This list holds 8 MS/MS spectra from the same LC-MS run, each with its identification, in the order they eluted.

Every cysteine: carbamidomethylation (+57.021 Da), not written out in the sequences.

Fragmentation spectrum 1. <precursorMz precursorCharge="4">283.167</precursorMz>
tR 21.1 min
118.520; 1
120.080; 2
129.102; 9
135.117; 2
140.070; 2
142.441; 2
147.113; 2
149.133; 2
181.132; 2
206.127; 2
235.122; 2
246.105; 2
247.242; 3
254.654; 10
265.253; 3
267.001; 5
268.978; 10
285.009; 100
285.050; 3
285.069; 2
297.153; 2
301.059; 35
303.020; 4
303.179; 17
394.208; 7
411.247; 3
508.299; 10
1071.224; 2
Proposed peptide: EGKPLPPHVR
Reliability: 90%
Other candidates: none found
Identified fragments:
* 303.179 = y5++
* 254.654 = y4++
* 508.299 = y4+
* 394.208 = b4-H2O+
* 411.247 = y3+
* 297.153 = b3-H2O+
* 206.127 = y3++

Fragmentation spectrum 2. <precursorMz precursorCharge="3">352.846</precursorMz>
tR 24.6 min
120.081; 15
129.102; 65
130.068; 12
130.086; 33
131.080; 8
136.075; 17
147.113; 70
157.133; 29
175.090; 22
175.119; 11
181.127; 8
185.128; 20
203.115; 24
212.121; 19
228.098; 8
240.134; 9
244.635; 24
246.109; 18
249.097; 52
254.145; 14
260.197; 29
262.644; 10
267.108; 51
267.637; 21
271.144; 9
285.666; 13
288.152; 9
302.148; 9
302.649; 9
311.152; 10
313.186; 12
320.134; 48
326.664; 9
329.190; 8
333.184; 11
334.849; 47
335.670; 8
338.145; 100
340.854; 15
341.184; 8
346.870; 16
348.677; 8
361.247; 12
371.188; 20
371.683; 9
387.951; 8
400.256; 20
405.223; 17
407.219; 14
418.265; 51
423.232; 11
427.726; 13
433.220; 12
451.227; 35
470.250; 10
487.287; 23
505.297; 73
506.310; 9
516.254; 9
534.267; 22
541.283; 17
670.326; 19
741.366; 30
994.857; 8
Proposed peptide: MALAEAHSAR
Reliability: 90%
Other candidates: none found
Identified fragments:
* 741.366 = y7+
* 175.090 = a2+
* 371.188 = y7++
* 670.326 = y6+
* 541.283 = y5+
* 427.726 = y8++
* 333.184 = y3+
* 175.119 = y1+
* 470.250 = y4+
* 326.664 = y6-H2O++
* 271.144 = y5++
* 516.254 = b5+
* 335.670 = y6++
Apparently also in the isolation window: EHALTSGTIK, charge 3, m/z 352.86; its peaks: y1+ 147.113, y2+ 260.197, b2+ 267.108, b3+ 338.145, y3+ 361.247, y4+ 418.265, b4+ 451.227, y5+ 505.297

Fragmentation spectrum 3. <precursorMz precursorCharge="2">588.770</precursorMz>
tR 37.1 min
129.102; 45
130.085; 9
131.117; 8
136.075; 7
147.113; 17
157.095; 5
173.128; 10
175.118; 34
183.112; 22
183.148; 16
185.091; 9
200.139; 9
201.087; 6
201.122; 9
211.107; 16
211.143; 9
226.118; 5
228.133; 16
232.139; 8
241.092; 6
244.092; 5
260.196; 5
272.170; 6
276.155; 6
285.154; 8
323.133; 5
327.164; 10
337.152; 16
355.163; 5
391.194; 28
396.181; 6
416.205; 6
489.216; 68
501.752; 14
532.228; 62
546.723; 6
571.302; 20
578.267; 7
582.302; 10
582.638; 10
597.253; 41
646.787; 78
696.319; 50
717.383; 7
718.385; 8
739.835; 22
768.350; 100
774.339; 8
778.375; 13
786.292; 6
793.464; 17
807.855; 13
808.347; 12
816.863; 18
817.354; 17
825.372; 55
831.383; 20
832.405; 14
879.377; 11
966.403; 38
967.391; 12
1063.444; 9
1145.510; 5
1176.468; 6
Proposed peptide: LPSGEDYHMK
Reliability: 99%
Other candidates: none found
Identified fragments:
* 532.228 = y9++
* 129.102 = y1-H2O+
* 966.403 = y8+
* 147.113 = y1+
* 183.148 = a2+
* 879.377 = y7+
* 130.085 = y1-NH3+
* 211.143 = b2+
* 1063.444 = y9+
* 136.075 = imm(Y)
* 578.267 = y4+

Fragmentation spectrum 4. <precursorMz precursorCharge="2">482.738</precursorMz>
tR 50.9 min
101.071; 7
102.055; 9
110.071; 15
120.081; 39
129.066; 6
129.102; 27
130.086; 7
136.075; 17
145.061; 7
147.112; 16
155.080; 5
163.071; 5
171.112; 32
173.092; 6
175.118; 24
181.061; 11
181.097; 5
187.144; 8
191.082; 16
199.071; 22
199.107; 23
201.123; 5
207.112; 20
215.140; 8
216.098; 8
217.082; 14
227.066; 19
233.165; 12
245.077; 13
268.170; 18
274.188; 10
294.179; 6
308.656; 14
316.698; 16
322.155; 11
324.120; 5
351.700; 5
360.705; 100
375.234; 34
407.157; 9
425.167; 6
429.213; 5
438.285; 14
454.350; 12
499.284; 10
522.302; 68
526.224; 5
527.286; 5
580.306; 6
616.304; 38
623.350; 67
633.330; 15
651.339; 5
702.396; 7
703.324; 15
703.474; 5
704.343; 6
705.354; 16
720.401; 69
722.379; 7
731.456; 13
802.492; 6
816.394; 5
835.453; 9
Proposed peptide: EDPTFTVR
Reliability: 99%
Other candidates: none found
Identified fragments:
* 360.705 = y6++
* 720.401 = y6+
* 522.302 = y4+
* 623.350 = y5+
* 120.081 = imm(F)
* 375.234 = y3+
* 171.112 = internal PT-CO
* 175.118 = y1+
* 199.107 = internal PT
* 227.066 = b2-H2O+
* 217.082 = a2+
* 245.077 = b2+
* 274.188 = y2+
* 102.055 = a1+
* 702.396 = y6-H2O+
* 425.167 = b4-H2O+
* 181.097 = internal PT-H2O
* 351.700 = y6-H2O++
* 201.123 = internal TV
* 324.120 = b3-H2O+

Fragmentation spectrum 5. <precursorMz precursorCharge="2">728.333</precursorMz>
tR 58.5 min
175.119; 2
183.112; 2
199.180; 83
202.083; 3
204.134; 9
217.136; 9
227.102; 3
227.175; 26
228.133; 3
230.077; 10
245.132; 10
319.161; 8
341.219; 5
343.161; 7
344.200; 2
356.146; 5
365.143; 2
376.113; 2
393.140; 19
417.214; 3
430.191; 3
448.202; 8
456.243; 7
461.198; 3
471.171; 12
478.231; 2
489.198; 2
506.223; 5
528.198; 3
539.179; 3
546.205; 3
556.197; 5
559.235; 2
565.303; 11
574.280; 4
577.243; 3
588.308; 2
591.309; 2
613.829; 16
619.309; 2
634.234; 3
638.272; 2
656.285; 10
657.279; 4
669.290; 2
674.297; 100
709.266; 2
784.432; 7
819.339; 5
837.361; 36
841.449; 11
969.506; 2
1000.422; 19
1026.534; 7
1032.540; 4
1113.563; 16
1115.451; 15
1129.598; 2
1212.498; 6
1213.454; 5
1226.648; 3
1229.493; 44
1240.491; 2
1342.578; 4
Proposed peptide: IINDYYPEEDGK
Reliability: 99%
Other candidates: none found
Identified fragments:
* 674.297 = y6+
* 199.180 = a2+
* 1229.493 = y10+
* 837.361 = y7+
* 227.175 = b2+
* 393.140 = internal NDY
* 1000.422 = y8+
* 1115.451 = y9+
* 471.171 = internal PEED
* 656.285 = y6-H2O+
* 230.077 = internal ND
* 204.134 = y2+
* 319.161 = y3+
* 448.202 = y4+
* 456.243 = b4+
* 343.161 = internal IND
* 356.146 = internal PEE
* 506.223 = internal INDY
* 341.219 = b3+
* 1342.578 = y11+
* 227.102 = internal PE
* 228.133 = internal IN
* 577.243 = y5+
* 430.191 = y4-H2O+
* 202.083 = internal ND-CO
* 619.309 = b5+
* 591.309 = a5+
* 559.235 = y5-H2O+
Apparently also in the isolation window: MLVSGQGPVVENAR, charge 2, m/z 728.88; its peaks: y1+ 175.119, b2+ 245.132, b3+ 344.200, y5+ 588.308, y7+ 784.432, y8+ 841.449, y9+ 969.506, y10+ 1026.534, y11+ 1113.563

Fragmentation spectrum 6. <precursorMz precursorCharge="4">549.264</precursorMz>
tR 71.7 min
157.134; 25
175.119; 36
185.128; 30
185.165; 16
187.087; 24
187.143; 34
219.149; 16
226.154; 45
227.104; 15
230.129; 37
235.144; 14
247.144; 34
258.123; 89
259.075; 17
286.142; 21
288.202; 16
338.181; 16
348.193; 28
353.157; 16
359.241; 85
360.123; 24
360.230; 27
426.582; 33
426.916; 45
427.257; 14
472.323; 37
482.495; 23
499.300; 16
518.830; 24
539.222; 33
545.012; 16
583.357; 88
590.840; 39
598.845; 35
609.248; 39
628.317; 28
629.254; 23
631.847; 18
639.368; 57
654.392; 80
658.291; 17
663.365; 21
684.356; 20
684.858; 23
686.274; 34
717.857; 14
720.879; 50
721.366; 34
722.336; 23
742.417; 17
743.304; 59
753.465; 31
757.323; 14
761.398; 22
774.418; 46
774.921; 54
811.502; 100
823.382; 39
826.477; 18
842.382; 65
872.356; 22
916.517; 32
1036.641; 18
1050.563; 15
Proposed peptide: SYHGGSAPLRVELPTCMYR
Reliability: 90%
Other candidates: none found
Identified fragments:
* 175.119 = y1+
* 629.254 = y4+
* 684.858 = b13++ isotope
* 684.356 = b13++
* 545.012 = precursor-NH3++++
* 338.181 = y2+
* 757.323 = b8+

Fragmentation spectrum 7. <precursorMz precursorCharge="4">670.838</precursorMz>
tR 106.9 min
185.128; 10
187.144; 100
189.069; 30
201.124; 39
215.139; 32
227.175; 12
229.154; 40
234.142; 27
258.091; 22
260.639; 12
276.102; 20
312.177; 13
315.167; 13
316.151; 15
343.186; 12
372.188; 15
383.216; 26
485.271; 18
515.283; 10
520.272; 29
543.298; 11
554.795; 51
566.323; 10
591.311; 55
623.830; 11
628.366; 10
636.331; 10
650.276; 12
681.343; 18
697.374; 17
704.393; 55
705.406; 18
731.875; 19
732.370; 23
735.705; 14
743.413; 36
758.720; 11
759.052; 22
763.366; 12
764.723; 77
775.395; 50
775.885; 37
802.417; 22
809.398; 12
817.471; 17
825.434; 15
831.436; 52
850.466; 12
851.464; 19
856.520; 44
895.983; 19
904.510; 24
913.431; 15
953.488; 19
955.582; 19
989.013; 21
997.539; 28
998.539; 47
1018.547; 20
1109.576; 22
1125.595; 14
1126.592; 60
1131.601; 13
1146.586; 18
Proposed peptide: GMSISDLADKLSTDDLNSLIAHAHR
Reliability: 99%
Other candidates: none found
Identified fragments:
* 764.723 = y21+++
* 591.311 = y5+
* 704.393 = y6+
* 831.436 = y23+++
* 775.395 = y14++
* 201.124 = internal SI
* 189.069 = b2+
* 520.272 = y4+
* 383.216 = y3+
* 904.510 = y8+
* 258.091 = b3-H2O+
* 802.417 = y22+++
* 989.013 = y18++
* 1018.547 = y9+
* 276.102 = b3+
* 895.983 = y16++
* 953.488 = y17++
* 731.875 = y13++
* 681.343 = y12++
* 1146.586 = y21++
* 817.471 = y7+
* 697.374 = y19+++
* 316.151 = internal ISD
* 735.705 = y20+++
* 312.177 = y2+
* 315.167 = internal ADK
* 260.639 = y4++
* 227.175 = internal LI
* 623.830 = y11++
* 566.323 = y10++
* 185.128 = internal LA

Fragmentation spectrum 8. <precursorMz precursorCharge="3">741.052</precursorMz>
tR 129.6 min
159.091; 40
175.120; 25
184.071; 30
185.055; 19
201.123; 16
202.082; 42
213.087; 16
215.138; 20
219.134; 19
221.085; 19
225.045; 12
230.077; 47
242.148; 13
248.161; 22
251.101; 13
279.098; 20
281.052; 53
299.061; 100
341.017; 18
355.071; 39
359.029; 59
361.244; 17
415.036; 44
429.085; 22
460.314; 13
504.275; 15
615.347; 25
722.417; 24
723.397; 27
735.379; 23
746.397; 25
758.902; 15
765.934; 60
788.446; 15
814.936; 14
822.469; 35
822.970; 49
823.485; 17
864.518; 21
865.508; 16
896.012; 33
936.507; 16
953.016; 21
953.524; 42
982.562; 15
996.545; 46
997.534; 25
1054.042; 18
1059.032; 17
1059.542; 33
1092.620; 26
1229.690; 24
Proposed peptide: NDSNFLSTLHEVYLQVLTK
Reliability: 99%
Other candidates: none found
Identified fragments:
* 765.934 = y13++
* 822.970 = y14++ isotope
* 230.077 = b2+
* 996.545 = y17++
* 953.524 = y16++ isotope
* 202.082 = a2+
* 822.469 = y14++
* 896.012 = y15++
* 1092.620 = y9+
* 615.347 = y10++
* 722.417 = y12++
* 1229.690 = y10+
* 735.379 = precursor-NH3+++
* 248.161 = y2+
* 864.518 = y7+
* 953.016 = y16++
* 1054.042 = y18++
* 361.244 = y3+
* 460.314 = y4+

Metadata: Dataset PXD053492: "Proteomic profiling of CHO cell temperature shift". Organism: Cricetulus griseus. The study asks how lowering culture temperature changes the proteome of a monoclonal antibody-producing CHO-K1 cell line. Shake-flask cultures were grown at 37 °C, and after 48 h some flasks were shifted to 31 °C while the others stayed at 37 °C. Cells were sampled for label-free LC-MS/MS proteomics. Conditions of this sample: strain: CHO-K1 (monoclonal antibody producing); material: cells; medium: SFM-II; treatment: 37 °C (no shift). The peptides result from digestion with trypsin. Tandem mass spectra were obtained on Orbitrap Eclipse by means of HCD fragmentation.